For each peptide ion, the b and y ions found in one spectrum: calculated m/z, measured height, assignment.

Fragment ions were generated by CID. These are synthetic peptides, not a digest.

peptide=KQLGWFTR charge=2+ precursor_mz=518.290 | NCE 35
175.119=2% [y1], 214.137=1% [b4^2+], 257.161=4% [b2], 276.167=4% [y2], 305.161=1% [y4^2+],
307.176=1% [b5^2+], 333.672=1% [y5^2+], 370.245=6% [b3], 380.711=1% [b6^2+], 390.214=1% [y6^2+],
423.235=15% [y3], 427.266=2% [b4], 431.235=1% [b7^2+], 454.243=3% [y7^2+], 609.314=7% [y4],
613.346=4% [b5], 666.336=44% [y5], 760.414=2% [b6], 779.420=86% [y6], 861.462=3% [b7],
907.478=100% [y7]

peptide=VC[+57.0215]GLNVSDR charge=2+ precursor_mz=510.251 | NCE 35
175.119=3% [y1], 260.106=17% [b2], 290.146=2% [y2], 295.648=1% [y5^2+], 317.128=4% [b3],
352.190=1% [y6^2+], 377.178=22% [y3], 430.212=5% [b4], 460.716=40% [y8^2+], 476.246=9% [y4],
544.255=3% [b5], 590.289=26% [y5], 643.323=5% [b6], 703.373=7% [y6], 730.355=1% [b7],
760.395=100% [y7], 845.382=3% [b8], 920.425=6% [y8]

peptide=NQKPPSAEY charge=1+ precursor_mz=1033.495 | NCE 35
311.124=1% [y2], 371.204=1% [b3], 382.161=1% [y3], 468.257=1% [b4], 469.193=1% [y4],
565.309=1% [b5], 566.246=3% [y5], 652.341=1% [b6], 663.298=100% [y6], 723.378=3% [b7],
791.393=12% [y7], 852.421=6% [b8], 919.452=1% [y8]

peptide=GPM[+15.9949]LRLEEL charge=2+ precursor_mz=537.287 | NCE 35
155.081=1% [b2], 261.145=10% [y2], 286.155=1% [b5^2+], 302.117=4% [b3], 330.190=1% [y5^2+],
342.697=2% [b6^2+], 390.187=3% [y3], 407.218=8% [b7^2+], 415.201=8% [b4], 460.250=2% [y7^2+],
471.739=100% [b8^2+], 503.271=7% [y4], 508.776=11% [y8^2+], 571.302=14% [b5], 659.372=11% [y5],
684.386=13% [b6], 772.456=15% [y6], 813.429=48% [b7], 919.492=5% [y7], 942.471=11% [b8]

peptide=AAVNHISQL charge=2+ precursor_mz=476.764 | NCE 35
143.081=4% [b2], 242.150=29% [b3], 247.130=1% [b5^2+], 260.160=18% [y2], 299.171=1% [y5^2+],
303.672=1% [b6^2+], 347.188=27% [b7^2+], 347.193=27% [y3], 356.193=4% [b4], 405.727=32% [y7^2+],
411.217=100% [b8^2+], 441.246=9% [y8^2+], 460.277=10% [y4], 493.252=8% [b5], 597.336=6% [y5],
606.336=45% [b6], 693.368=63% [b7], 711.378=16% [y6], 810.447=20% [y7], 821.426=50% [b8],
881.484=1% [y8]

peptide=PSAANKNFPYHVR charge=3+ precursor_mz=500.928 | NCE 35
175.119=11% [y1], 185.092=10% [b2], 206.127=3% [y3^2+], 256.129=5% [b3], 274.187=7% [y2],
285.156=4% [b6^2+], 327.166=10% [b4], 336.185=23% [y5^2+], 342.177=3% [b7^2+], 409.719=14% [y6^2+],
411.246=18% [y3], 415.711=17% [b8^2+], 441.209=9% [b5], 464.238=10% [b9^2+], 530.788=5% [y8^2+],
545.769=5% [b10^2+], 569.304=15% [b6], 574.310=19% [y4], 587.809=17% [y9^2+], 614.299=8% [b11^2+],
623.328=23% [y10^2+], 658.847=100% [y11^2+], 663.833=5% [b12^2+], 671.362=70% [y5], 683.347=6% [b7],
702.363=82% [y12^2+], 818.431=11% [y6], 830.416=9% [b8], 927.468=1% [b9], 932.474=7% [y7],
1090.532=1% [b10]

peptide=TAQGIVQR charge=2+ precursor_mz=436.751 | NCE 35
173.092=10% [b2], 175.119=3% [y1], 258.169=2% [y4^2+], 301.151=7% [b3], 303.178=12% [y2],
350.709=100% [y6^2+], 358.172=4% [b4], 386.227=5% [y7^2+], 402.246=36% [y3], 471.256=14% [b5],
515.330=13% [y4], 570.325=4% [b6], 572.352=54% [y5], 698.383=3% [b7], 700.410=26% [y6],
771.447=1% [y7]

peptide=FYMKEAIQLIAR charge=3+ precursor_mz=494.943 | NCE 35
175.119=3% [y1], 180.124=1% [y3^2+], 236.666=3% [y4^2+], 246.156=14% [y2], 285.641=1% [b4^2+],
300.695=10% [y5^2+], 311.139=28% [b2], 350.162=1% [b5^2+], 357.237=6% [y6^2+], 359.240=41% [y3],
385.681=4% [b6^2+], 392.756=1% [y7^2+], 442.180=27% [b3], 442.223=27% [b7^2+], 457.277=1% [y8^2+],
472.324=65% [y4], 506.252=37% [b8^2+], 521.324=16% [y9^2+], 562.794=28% [b9^2+], 570.274=6% [b4],
586.845=100% [y10^2+], 600.383=41% [y5], 619.336=8% [b10^2+], 654.855=3% [b11^2+], 668.376=22% [y11^2+],
699.317=1% [b5], 713.467=1% [y6], 770.354=20% [b6], 784.504=1% [y7], 883.438=18% [b7],
913.547=1% [y8], 1011.497=7% [b8], 1041.641=1% [y9], 1124.581=2% [b9]

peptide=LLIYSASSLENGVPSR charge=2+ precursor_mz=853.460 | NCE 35
262.151=1% [y2], 340.259=1% [b3], 359.204=88% [y3], 436.235=1% [y8^2+], 458.272=5% [y4],
479.751=1% [y9^2+], 503.323=1% [b4], 515.294=7% [y5], 523.267=1% [y10^2+], 558.786=1% [y11^2+],
590.355=1% [b5], 602.302=1% [y12^2+], 629.337=11% [y6], 661.392=5% [b6], 683.833=3% [y13^2+],
740.376=3% [y14^2+], 748.424=3% [b7], 758.379=16% [y7], 796.918=1% [y15^2+], 835.456=14% [b8],
871.463=8% [y8], 948.540=4% [b9], 958.495=8% [y9], 1045.527=11% [y10], 1077.583=7% [b10],
1116.564=5% [y11], 1191.626=5% [b11], 1203.596=7% [y12], 1248.647=6% [b12], 1347.715=100% [b13],
1366.660=4% [y13], 1444.768=1% [b14], 1479.744=1% [y14], 1531.800=1% [b15]

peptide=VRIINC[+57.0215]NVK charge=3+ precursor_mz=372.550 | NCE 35
147.113=18% [y1], 180.616=1% [y3^2+], 185.134=3% [b3^2+], 241.676=26% [b4^2+], 246.181=14% [y2],
256.177=50% [b2], 260.631=19% [y4^2+], 298.698=65% [b5^2+], 317.652=52% [y5^2+], 360.224=29% [y3],
369.261=4% [b3], 374.195=1% [y6^2+], 378.713=5% [b6^2+], 430.737=8% [y7^2+], 435.734=12% [b7^2+],
482.345=51% [b4], 485.269=9% [b8^2+], 508.787=33% [y8^2+], 520.255=96% [y4], 596.388=13% [b5],
634.298=100% [y5], 747.382=1% [y6], 756.419=1% [b6], 860.466=1% [y7], 870.461=2% [b7]

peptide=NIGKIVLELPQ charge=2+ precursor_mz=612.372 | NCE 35
228.134=4% [b2], 244.129=74% [y2], 285.156=1% [b3], 313.205=1% [b6^2+], 357.213=59% [y3],
413.251=2% [b4], 470.297=1% [y8^2+], 486.256=13% [y4], 490.811=1% [b9^2+], 526.335=5% [b5],
539.337=6% [b10^2+], 555.350=1% [y10^2+], 599.340=20% [y5], 625.403=22% [b6], 698.408=4% [y6],
738.487=28% [b7], 811.492=3% [y7], 867.530=69% [b8], 939.587=1% [y8], 980.614=100% [b9],
996.609=20% [y9], 1077.667=1% [b10]

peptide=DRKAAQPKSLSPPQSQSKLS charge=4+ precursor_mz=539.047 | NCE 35
157.761=1% [b4^3+], 174.118=1% [y3^2+], 181.440=1% [b5^3+], 219.134=5% [y2], 224.126=1% [b6^3+],
236.137=1% [b4^2+], 256.477=1% [b7^3+], 281.663=2% [y5^2+], 299.175=1% [b8^3+], 325.179=9% [y6^2+],
328.186=1% [b9^3+], 335.685=2% [b6^2+], 347.229=5% [y3], 365.880=1% [b10^3+], 384.212=1% [b7^2+],
389.209=4% [y7^2+], 394.891=1% [b11^3+], 400.230=2% [b3], 434.261=29% [y4], 437.735=3% [y8^2+],
448.259=6% [b8^2+], 462.924=6% [y13^3+], 471.267=2% [b4], 486.261=46% [y9^2+], 491.775=3% [b9^2+],
495.275=5% [y14^3+], 537.962=1% [y15^3+], 542.305=1% [b5], 548.317=7% [b10^2+], 561.641=1% [y16^3+],
562.320=30% [y5], 585.320=3% [y17^3+], 586.320=1% [y11^2+], 591.833=85% [b11^2+], 602.987=9% [b17^3+],
628.018=2% [y18^3+], 640.359=29% [b12^2+], 649.352=100% [y6], 670.363=6% [b6], 680.052=2% [y19^3+],
688.886=3% [b13^2+], 693.883=4% [y13^2+], 742.409=11% [y14^2+], 752.915=46% [b14^2+], 767.416=1% [b7],
777.410=12% [y7], 796.431=8% [b15^2+], 806.439=1% [y15^2+], 860.460=5% [b16^2+], 874.463=13% [y8],
877.476=1% [y17^2+], 895.511=3% [b8], 903.977=6% [b17^2+], 941.523=1% [y18^2+], 968.024=1% [b18^2+],
971.516=1% [y9], 982.543=1% [b9], 1019.574=1% [y19^2+], 1058.548=1% [y10], 1095.627=1% [b10],
1182.659=1% [b11]

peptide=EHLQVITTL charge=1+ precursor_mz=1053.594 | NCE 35
334.197=1% [y3], 380.193=5% [b3], 447.281=1% [y4], 508.251=13% [b4], 546.350=1% [y5],
607.320=55% [b5], 674.408=13% [y6], 720.404=100% [b6], 787.492=6% [y7], 821.452=46% [b7],
922.499=89% [b8], 924.551=3% [y8]